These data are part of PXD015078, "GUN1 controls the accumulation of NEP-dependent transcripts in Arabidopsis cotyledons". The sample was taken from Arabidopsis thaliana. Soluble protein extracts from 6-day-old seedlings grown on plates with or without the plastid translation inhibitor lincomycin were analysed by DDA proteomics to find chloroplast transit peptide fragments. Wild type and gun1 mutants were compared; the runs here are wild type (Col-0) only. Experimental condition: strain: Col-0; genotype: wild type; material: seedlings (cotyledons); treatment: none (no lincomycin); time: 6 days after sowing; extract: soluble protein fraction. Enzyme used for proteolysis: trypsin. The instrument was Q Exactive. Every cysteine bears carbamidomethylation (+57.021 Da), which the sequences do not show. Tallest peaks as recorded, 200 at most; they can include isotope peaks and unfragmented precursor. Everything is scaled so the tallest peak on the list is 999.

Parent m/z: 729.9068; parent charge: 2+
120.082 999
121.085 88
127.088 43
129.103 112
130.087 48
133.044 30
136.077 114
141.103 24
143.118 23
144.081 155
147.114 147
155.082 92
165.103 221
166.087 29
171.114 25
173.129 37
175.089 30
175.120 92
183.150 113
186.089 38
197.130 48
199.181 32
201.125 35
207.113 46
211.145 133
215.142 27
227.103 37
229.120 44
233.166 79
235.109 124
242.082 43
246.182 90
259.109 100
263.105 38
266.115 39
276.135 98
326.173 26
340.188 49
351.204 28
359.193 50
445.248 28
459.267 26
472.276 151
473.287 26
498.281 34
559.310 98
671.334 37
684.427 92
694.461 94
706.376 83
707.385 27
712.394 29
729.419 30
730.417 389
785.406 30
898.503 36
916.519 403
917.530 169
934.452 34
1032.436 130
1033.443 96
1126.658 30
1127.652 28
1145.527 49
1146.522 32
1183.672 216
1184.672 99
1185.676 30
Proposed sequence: FQGPLPLFSPEVK (confidence 99%)
Formula: C71H107N15O18 | Precursor error: +4.9 ppm | Bond coverage: 8 of 12 | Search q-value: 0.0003 | Measured neutral mass: 1457.799 Da | Order not shown by the fragments: F1-Q2, P4-L5, P6-L7, P10-E11
Ion assignments: 147.114 -> y1, 246.182 -> y2, 472.276 -> y4, 559.310 -> y5, 706.376 -> y6, 916.519 -> y8, 1126.658 -> y10, 1183.672 -> y11, 276.135 -> b2, 129.103 -> y1-H2O, 130.087 -> y1-NH3, 898.503 -> y8-H2O, 259.109 -> b2-NH3, 127.088 -> internal-GP-CO, 155.082 -> internal-GP, 183.150 -> internal-PL-CO, 186.089 -> internal-QG, 201.125 -> internal-EV-CO, 207.113 -> internal-FS-CO, 211.145 -> internal-PL, 227.103 -> internal-PE, 229.120 -> internal-EV, 235.109 -> internal-FS, 326.173 -> internal-PEV, 445.248 -> internal-PLFS, 120.082 -> immonium F, 121.085 -> immonium F M+1, 707.385 -> y6 M+1, 917.530 -> y8 M+1, 1127.652 -> y10 M+1, 1184.672 -> y11 M+1, 1185.676 -> y11 M+2